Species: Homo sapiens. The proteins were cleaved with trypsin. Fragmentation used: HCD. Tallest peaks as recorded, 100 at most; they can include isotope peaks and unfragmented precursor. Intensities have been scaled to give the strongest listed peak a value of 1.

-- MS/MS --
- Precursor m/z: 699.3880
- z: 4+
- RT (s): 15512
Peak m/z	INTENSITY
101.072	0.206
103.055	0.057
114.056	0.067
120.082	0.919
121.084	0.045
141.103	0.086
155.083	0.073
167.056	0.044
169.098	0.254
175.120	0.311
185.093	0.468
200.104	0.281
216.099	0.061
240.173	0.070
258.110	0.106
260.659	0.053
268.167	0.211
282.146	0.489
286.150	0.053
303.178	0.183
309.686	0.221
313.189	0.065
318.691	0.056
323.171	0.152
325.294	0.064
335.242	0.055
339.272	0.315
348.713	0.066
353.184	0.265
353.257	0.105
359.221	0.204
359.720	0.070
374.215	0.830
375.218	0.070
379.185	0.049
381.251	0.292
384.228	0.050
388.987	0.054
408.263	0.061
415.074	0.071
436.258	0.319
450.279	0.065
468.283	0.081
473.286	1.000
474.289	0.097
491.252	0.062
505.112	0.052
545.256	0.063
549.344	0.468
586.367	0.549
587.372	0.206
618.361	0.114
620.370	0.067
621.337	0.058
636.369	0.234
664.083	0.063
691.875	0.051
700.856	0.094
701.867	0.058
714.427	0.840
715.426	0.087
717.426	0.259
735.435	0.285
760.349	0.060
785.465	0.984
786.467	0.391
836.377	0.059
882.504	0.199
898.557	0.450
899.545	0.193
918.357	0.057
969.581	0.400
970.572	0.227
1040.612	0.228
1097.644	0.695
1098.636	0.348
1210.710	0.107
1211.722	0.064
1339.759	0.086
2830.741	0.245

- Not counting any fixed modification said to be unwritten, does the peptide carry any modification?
  Yes, namely acetylation on the N-terminus.

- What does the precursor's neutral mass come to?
  2793.523 Da = 4 × (m/z − 1.00728).

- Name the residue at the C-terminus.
  R, arginine.

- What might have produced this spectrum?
  #1 (+42.01)-AAPAPGLISVFSSSQELGAALAQLVAQR (0.99)

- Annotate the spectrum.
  {"101.072": "Q immonium", "114.056": "b1", "120.082": "F immonium", "121.084": "F immonium isotope", "141.103": "int AP-CO", "155.083": "int PG", "169.098": "int AP", "175.120": "y1", "185.093": "b2", "200.104": "int AQ", "216.099": "int SQ", "258.110": "int QE", "268.167": "int PGL", "282.146": "b3", "286.150": "y2-NH3", "303.178": "y2", "313.189": "int LAQ", "323.171": "int PAPG", "353.184": "b4", "374.215": "y3", "375.218": "y3 isotope", "381.251": "int PGLI", "384.228": "int ALAQ", "436.258": "int PAPGL", "468.283": "int PGLIS", "473.286": "y4", "474.289": "y4 isotope", "549.344": "int PAPGLI", "586.367": "y5", "587.372": "y5 isotope", "714.427": "y6", "715.426": "y6 isotope", "785.465": "y7", "786.467": "y7 isotope", "898.557": "y8", "969.581": "y9", "1040.612": "y10", "1097.644": "y11", "1210.710": "y12", "1211.722": "y12 isotope", "1339.759": "y13"}